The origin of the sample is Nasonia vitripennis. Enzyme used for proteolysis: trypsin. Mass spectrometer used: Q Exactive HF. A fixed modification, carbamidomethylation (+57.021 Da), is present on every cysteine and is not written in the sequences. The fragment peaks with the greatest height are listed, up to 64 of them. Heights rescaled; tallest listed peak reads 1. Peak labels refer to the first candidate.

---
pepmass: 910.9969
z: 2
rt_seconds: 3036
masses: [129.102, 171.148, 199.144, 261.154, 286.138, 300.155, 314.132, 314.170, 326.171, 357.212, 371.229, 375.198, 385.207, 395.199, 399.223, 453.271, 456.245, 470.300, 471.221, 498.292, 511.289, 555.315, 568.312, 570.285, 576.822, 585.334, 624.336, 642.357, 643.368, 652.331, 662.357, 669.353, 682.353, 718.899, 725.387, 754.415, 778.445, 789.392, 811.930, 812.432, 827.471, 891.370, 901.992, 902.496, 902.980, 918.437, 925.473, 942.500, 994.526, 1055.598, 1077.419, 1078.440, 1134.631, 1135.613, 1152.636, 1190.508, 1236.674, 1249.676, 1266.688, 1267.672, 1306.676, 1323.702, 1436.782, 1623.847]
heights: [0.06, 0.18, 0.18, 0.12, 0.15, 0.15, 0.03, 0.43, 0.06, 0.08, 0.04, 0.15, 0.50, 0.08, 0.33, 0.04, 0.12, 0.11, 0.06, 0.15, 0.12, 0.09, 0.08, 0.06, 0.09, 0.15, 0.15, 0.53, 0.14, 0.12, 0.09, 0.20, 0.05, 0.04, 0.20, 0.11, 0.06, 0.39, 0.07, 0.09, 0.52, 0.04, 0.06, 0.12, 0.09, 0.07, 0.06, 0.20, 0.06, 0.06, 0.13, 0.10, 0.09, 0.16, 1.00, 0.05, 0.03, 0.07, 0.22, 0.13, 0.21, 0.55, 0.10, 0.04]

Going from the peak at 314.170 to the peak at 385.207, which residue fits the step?
The gap equals 71.037 and corresponds to alanine (A), which has a residue mass of 71.037.

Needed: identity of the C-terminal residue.
Lysine (K).

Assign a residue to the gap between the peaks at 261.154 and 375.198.
The separation is 114.044, consistent with asparagine (N) at residue mass 114.043.

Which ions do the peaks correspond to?
261.154 [y2], 375.198 [y3], 585.334 [y5], 642.357 [y6], 827.471 [y8], 942.500 [y9], 1055.598 [y10], 1152.636 [y11], 576.822 [y11++], 1266.688 [y12], 1323.702 [y13], 662.357 [y13++], 1436.782 [y14], 718.899 [y14++], 754.415 [y15++], 811.930 [y16++], 199.144 [b2], 314.170 [b3], 385.207 [b4], 498.292 [b5], 555.315 [b6], 669.353 [b7], 994.526 [b10], 1236.674 [b13], 129.102 [y1-H2O], 568.312 [y5-NH3], 925.473 [y9-NH3], 1134.631 [y11-H2O], 1135.613 [y11-NH3], 1306.676 [y13-NH3], 652.331 [b7-NH3], 171.148 [a2], 357.212 [a4], 470.300 [a5], 901.992 [p-H2O++], 902.496 [p-NH3++], 286.138 [int VDA], 300.155 [int DAL], 326.171 [int PID], 399.223 [int VDAL], 511.289 [int PIDGK], 812.432 [y16++ iso1]

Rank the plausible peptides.
VVDALGNPIDGKGPLNNK (prob. 99%)
Further peaks fit a co-eluting peptide: AYHEGM[+15.9949]SVGEITSECFEPGNQM[+15.9949]VK (3+), giving 789.392 [y7], 891.370 [b8], 918.437 [y8], 1190.508 [b11]